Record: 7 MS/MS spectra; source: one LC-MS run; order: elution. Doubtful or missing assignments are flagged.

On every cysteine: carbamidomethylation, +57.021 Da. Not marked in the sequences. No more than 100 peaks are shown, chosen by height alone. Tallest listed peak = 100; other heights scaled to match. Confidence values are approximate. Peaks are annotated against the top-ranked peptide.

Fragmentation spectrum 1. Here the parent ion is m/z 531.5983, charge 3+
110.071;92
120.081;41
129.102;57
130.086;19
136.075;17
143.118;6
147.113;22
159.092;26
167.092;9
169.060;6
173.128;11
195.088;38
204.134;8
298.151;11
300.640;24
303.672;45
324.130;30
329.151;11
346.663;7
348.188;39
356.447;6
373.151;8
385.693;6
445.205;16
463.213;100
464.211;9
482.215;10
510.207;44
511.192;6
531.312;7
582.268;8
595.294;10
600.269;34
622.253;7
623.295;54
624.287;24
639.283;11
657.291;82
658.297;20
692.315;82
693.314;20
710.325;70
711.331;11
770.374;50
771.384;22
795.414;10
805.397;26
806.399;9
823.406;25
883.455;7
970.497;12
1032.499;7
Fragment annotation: 110.071 (immonium H), 129.102 (y1-H2O), 130.086 (y1-NH3), 147.113 (y1), 159.092 (immonium W), 167.092 (a2), 195.088 (b2), 204.134 (y2), 300.640 (y6++), 324.130 (b3), 329.151 (y7++), 346.663 (b6-H2O++), 348.188 (y4), 373.151 (GEW internal), 385.693 (y8++), 445.205 (y5-H2O), 463.213 (y5), 482.215 (a4), 510.207 (b4), 582.268 (y6-H2O), 595.294 (a5), 600.269 (y6), 623.295 (b5), 639.283 (y7-H2O), 657.291 (y7), 658.297 (y7 isotope), 692.315 (b6-H2O), 693.314 (b6-H2O isotope), 710.325 (b6), 711.331 (b6 isotope), 770.374 (y8), 771.384 (y8 isotope), 795.414 (a7), 805.397 (b7-H2O), 806.399 (b7-H2O isotope), 823.406 (b7), 883.455 (y9), 970.497 (y10)
Candidate: HGEWLSIIGHN[+0.9840]GSGK
Chance of being right: 0.99
Not ruled out: nothing close
Modified residues: deamidation on N11
Error: -0.8 ppm
Protein match: Energy-coupling factor transporter ATP-binding protein EcfA1 (ecfA1, Q8DRR9)

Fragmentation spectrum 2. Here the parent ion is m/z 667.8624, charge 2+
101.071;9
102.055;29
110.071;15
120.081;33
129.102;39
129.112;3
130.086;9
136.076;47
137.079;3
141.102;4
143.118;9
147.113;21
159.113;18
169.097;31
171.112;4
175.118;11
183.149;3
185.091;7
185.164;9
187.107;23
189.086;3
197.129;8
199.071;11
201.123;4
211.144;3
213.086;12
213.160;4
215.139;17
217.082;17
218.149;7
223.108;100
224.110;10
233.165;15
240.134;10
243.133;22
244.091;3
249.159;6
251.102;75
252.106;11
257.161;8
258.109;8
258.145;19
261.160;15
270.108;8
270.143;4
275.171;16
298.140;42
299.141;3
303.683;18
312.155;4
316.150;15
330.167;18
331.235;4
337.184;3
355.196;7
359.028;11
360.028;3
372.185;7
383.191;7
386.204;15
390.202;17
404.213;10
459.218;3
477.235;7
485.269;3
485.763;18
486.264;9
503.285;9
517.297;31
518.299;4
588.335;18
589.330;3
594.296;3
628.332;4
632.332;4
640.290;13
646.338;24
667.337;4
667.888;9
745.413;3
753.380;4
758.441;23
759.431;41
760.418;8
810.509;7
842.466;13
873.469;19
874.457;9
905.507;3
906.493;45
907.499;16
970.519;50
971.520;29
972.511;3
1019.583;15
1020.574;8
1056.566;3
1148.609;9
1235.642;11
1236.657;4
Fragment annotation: 101.071 (immonium Q), 102.055 (immonium E), 120.081 (immonium F), 129.102 (y1-H2O), 130.086 (y1-NH3), 147.113 (y1), 159.113 (a2), 169.097 (b2-H2O), 187.107 (b2), 257.161 (y2-H2O), 258.145 (y2-NH3), 275.171 (y2), 298.140 (b3-H2O), 299.141 (b3-H2O isotope), 312.155 (SEL-H2O internal), 316.150 (b3), 330.167 (SEL internal), 386.204 (y3-H2O), 390.202 (ELF internal), 404.213 (y3), 477.235 (SELF internal), 503.285 (ELFL internal), 517.297 (y4), 518.299 (y4 isotope), 628.332 (y5-H2O), 646.338 (y5), 759.431 (y6), 906.493 (y7), 907.499 (y7 isotope), 1019.583 (y8), 1148.609 (y9), 1235.642 (y10)
Candidate: VSELFLELQ[+0.9840]QK
Chance of being right: 0.99
Not ruled out: nothing close
Modified residues: deamidation on Q9
Error: -2.0 ppm
Protein match: Aldehyde-alcohol dehydrogenase (adhE, A0AAX1K2M4)

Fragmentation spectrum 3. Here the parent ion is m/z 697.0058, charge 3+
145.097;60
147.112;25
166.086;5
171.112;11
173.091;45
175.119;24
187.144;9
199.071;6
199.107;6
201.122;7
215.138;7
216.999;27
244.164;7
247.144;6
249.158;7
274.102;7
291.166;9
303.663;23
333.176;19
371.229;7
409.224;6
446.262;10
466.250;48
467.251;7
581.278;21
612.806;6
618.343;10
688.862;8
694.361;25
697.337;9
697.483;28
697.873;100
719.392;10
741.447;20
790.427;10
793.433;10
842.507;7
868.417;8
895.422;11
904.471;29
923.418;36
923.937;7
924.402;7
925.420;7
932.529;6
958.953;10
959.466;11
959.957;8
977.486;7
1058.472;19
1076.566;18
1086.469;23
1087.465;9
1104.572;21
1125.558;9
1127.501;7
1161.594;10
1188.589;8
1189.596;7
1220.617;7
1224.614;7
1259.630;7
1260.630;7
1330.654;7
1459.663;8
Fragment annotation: no assignments
Candidate: none found

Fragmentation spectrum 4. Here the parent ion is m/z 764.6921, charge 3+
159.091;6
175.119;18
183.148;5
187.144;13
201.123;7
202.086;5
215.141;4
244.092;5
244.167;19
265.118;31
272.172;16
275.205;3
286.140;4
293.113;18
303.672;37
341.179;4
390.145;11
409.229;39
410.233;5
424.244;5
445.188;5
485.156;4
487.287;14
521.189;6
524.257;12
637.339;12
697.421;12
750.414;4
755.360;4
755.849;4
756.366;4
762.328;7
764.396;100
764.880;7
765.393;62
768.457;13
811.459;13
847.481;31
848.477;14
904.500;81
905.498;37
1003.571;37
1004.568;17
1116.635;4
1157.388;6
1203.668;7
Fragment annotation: 175.119 (y1), 201.123 (SL internal), 244.092 (QD internal), 265.118 (a2), 272.172 (y2), 293.113 (b2), 409.229 (y3), 410.233 (y3 isotope), 424.244 (y7++), 521.189 (DEEF internal), 524.257 (y4), 637.339 (y5), 750.414 (y6), 847.481 (y7), 904.500 (y8), 905.498 (y8 isotope), 1003.571 (y9), 1004.568 (y9 isotope), 1116.635 (y10), 1157.388 (b9-H2O), 1203.668 (y11)
Candidate: YEQDEEFM[+15.9949]SLVGPLIDHPR at M+1
Chance of being right: 0.98
Not ruled out: nothing close
Modified residues: oxidation on M8
Protein match: HD domain-containing protein (IGS65_000170, A0AAX1K2F2)

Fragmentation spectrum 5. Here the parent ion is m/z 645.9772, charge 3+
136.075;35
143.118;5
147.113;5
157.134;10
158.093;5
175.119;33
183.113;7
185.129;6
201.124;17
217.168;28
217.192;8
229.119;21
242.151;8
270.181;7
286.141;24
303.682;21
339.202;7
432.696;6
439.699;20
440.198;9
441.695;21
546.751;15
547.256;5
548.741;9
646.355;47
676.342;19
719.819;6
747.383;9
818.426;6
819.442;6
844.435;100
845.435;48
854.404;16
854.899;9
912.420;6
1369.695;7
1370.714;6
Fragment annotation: 158.093 (y1-NH3), 175.119 (y1), 201.124 (a2), 229.119 (b2), 270.181 (GVI internal), 286.141 (b3), 548.741 (y9++), 676.342 (y5), 719.819 (y12++), 747.383 (y6), 844.435 (y7), 845.435 (y7 isotope), 854.404 (y15++), 854.899 (y15++ isotope)
Candidate: LDGVINIDVDPACLVER, carrying a calcium ion in place of two protons (+37.947 Da) at an undetermined site
Chance of being right: 0.90
Not ruled out: nothing close
Protein match: Adenylate kinase (adk, Q8DS33)

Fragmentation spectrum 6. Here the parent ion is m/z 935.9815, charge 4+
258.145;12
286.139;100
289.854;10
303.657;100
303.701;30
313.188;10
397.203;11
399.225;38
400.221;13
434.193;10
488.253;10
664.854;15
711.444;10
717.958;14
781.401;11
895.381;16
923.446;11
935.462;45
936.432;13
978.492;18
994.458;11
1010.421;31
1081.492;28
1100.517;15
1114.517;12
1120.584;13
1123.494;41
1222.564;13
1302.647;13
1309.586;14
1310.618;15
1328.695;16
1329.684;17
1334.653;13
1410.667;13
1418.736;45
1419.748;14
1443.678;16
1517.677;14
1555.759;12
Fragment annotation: 258.145 (a3), 286.139 (b3), 313.188 (ALQ internal), 397.203 (y3), 399.225 (b4), 664.854 (y12++), 1120.584 (y19++), 1302.647 (b23-H2O++), 1328.695 (y12)
Candidate: DGLILELTM[+15.9949]AENLALQTYYKDPLSHNGVLNYSK at M+1
Chance of being right: 0.55
Not ruled out: nothing close

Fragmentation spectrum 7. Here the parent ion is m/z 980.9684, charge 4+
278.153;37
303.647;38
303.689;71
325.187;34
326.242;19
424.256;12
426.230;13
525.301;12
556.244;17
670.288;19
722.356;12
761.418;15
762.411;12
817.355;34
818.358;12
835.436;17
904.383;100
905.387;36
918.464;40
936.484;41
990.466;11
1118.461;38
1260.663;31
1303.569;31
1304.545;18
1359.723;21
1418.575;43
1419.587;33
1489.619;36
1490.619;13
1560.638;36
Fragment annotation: 278.153 (y2), 325.187 (PIN internal), 424.256 (PINV internal), 556.244 (y4), 670.288 (y5), 722.356 (b7), 817.355 (y6), 818.358 (y6 isotope), 835.436 (b8), 904.383 (y7), 905.387 (y7 isotope), 918.464 (b9-H2O), 936.484 (b9), 1118.461 (y9), 1260.663 (b12), 1303.569 (y11), 1359.723 (b13), 1418.575 (y12), 1419.587 (y12 isotope), 1489.619 (y13), 1490.619 (y13 isotope), 1560.638 (y14)
Candidate: VGASMYLLTPINVIVDAEEMTLAAN[+0.9840]GQDVSFNYDMK
Chance of being right: 0.75
Not ruled out: VGASMYLLTPINVIVDAEEMTLAANGQ[+0.9840]DVSFNYDMK, probability 0.10
Protein match: Cell division protein SepF (sepF, Q8DVD7)

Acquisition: Origin (species): Streptococcus mutans serotype C. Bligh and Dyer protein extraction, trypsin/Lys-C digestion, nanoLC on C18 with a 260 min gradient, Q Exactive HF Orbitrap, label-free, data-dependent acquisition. Sample conditions: material: cytoplasmic membrane; medium: Terleckyj defined medium; genotype: wild type. Proteins were cut into peptides with trypsin. Recorded on Q Exactive HF.